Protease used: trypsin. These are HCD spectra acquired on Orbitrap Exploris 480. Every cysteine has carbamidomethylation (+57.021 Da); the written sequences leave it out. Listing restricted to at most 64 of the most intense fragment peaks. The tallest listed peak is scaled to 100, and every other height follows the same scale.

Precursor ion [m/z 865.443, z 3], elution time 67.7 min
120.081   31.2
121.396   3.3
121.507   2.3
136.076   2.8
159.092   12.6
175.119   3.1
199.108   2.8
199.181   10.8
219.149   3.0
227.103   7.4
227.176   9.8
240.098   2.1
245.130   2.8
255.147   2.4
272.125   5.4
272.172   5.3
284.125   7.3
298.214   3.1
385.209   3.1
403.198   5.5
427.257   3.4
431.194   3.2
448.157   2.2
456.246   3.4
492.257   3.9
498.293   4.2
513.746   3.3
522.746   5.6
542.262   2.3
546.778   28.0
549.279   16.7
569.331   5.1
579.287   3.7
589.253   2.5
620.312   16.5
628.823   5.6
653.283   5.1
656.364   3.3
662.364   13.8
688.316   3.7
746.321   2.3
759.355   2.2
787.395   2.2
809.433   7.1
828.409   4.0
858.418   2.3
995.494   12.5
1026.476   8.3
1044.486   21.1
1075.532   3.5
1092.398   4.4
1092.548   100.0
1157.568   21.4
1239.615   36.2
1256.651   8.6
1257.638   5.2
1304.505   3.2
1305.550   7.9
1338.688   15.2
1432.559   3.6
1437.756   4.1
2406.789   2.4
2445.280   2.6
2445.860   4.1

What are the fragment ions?
175.119 y1 | 272.172 y2 | 492.257 y4 | 549.279 y5 | 662.364 y6 | 809.433 y7 | 995.494 y9 | 1092.548 y10 | 546.778 y10^2+ | 1239.615 y11 | 620.312 y11^2+ | 1338.688 y12 | 1437.756 y13 | 227.176 b2 | 298.214 b3 | 427.257 b4 | 498.293 b5 | 569.331 b6 | 656.364 b7 | 828.409 b9 | 1044.486 b11 | 1157.568 b12 | 255.147 y2-17 | 1075.532 y10-17 | 1026.476 b11-18 | 199.181 a2 | 199.108 PE-28 internal | 227.103 PE internal | 245.130 FP internal | 272.125 AEA internal | 284.125 PEG internal | 385.209 IAEA internal | 431.194 FPEG internal | 120.081 Imm-F | 136.076 Imm-Y

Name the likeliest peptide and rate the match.
LIAEAASN(deam)GSELVVFPEGFIGGYPR - 95%

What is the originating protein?
nitrilase (BnaC03g13560D, A0A078FC02, Brassica napus), residues 43 to 67 (not unique: other genes encoding it, 2).

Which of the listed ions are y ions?
y1, y2, y4, y5, y6, y7, y9, y10, y11, y12 and y13.

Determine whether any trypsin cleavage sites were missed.
No missed cleavages.

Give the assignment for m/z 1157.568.
What appears at m/z 1157.568 is b12, namely the first 12 residues (LIAEAASNGSEL), charge 1+.